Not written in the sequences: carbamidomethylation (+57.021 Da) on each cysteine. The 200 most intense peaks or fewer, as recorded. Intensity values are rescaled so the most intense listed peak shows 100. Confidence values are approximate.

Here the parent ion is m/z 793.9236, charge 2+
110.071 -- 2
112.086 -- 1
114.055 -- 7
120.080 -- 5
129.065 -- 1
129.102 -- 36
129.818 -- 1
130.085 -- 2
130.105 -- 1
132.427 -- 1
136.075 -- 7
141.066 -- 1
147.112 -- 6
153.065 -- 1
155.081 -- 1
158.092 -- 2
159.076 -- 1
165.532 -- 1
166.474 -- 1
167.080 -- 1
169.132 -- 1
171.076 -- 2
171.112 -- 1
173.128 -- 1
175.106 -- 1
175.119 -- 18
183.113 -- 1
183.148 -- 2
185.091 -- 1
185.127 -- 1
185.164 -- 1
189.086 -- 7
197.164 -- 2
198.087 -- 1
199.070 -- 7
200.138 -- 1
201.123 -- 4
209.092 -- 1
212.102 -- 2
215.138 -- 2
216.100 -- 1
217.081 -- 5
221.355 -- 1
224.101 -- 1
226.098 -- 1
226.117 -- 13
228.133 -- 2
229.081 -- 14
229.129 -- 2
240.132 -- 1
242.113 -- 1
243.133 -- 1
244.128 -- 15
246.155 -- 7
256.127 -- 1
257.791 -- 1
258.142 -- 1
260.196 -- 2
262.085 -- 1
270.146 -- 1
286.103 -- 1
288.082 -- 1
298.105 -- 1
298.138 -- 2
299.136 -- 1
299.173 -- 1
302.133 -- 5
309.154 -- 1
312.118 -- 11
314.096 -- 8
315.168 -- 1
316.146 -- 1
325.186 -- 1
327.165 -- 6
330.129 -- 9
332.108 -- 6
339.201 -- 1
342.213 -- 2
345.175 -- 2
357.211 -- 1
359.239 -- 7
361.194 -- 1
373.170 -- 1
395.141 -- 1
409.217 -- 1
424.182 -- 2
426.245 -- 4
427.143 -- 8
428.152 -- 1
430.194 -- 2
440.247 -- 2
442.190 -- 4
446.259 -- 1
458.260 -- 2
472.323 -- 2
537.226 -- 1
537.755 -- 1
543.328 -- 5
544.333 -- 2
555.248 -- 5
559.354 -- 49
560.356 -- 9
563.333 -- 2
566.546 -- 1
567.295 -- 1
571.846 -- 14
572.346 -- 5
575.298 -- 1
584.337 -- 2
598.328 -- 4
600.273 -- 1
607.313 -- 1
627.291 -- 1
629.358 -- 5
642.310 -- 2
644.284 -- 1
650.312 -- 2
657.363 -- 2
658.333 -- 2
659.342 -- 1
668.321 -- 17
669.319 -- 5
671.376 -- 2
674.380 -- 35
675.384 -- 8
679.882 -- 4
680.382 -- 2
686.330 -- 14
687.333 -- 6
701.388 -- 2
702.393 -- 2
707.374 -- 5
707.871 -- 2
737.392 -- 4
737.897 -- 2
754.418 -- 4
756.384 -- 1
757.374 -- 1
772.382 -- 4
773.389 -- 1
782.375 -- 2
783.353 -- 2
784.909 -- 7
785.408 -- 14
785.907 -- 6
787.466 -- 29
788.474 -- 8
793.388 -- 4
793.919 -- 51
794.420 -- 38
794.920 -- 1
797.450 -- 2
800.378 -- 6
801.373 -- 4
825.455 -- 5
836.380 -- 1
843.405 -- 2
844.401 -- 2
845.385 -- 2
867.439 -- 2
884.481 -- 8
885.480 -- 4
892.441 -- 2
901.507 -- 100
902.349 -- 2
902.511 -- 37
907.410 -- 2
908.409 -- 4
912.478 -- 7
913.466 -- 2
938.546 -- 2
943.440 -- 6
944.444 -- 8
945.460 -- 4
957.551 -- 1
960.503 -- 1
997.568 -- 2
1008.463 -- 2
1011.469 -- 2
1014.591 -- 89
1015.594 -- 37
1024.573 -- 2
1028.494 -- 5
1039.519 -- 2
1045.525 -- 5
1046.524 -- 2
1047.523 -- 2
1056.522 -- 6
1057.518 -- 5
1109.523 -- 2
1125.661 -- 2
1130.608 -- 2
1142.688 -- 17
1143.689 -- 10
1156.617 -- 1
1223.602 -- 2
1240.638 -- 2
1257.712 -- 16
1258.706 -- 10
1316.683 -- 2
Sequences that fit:
  [+42.0106]-ADTDKLNIDSIIAR (high, 99%)
PTMs: acetylation on the N-terminus
Molecular formula: C67H115N19O25
Theoretical neutral mass: 1585.8312 Da
Error: +0.9 ppm
Matched intensity: 74%
Cleavages seen: 13 of 13
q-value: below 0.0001
Precursor neutral mass: 1585.833 Da
Order taken from the database: none
Ions assigned: 901.51 y8, 1014.59 y9, 793.92 p^2, 559.35 y5, 794.42 p^2+i, 1015.59 y9+i, 902.51 y8+i, 674.38 y6, 787.47 y7, 175.12 y1, 668.32 b6-18, 1142.69 y10, 1257.71 y11, 244.13 DK internal, 785.41 p-17^2, 686.33 b6, 571.85 y10^2, 229.08 b2, 312.12 b3-18, 1258.71 y11+i, 1143.69 y10+i, 330.13 b3, 560.36 y5+i, 884.48 y8-17, 427.14 b4-18, 314.10 DTD-18 internal, 675.38 y6+i, 788.47 y7+i, 784.91 p-18^2, 114.06 b1, 359.24 y3, 189.09 DT-28 internal, 246.16 y2, 199.07 DT-18 internal, 687.33 b6+i, 332.11 DTD internal, 327.17 TDK-18 internal, 785.91 p-17^2+i, 800.38 b7, 302.13 a3, 629.36 y11^2, 572.35 y10^2+i, 1028.49 b9, 669.32 b6-18+i, 217.08 DT internal, 737.39 y13^2, 679.88 y12^2, 201.12 SI internal, 772.38 a7, 885.48 y8-17+i, 342.21 y3-17, 345.18 TDK internal, 680.38 y12^2+i, 228.13 LN internal, 913.47 b8, 671.38 y12-17^2, 737.90 y13^2+i, 158.09 y1-17, 229.13 y2-17, 1125.66 y10-17, 472.32 y4, 458.26 TDKL internal, 1011.47 b9-17, 997.57 y9-17, 783.35 b7-17, 430.19 NIDS internal, 563.33 y10-17^2, 357.21 DKL internal, 200.14 LN-28 internal, 173.13 SI-28 internal, 794.92 p^2+2i, 185.13 IA internal, 773.39 a7+i, 183.11 SI-18 internal, 112.09 immonium R-17

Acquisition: In terms of species, the sample is from Mytilus edulis. Experimental condition: material: digestive gland mitochondria; extract: phosphoprotein enrichment; treatment: normoxic control. The protease used was trypsin. Mass spectrometer: Q Exactive.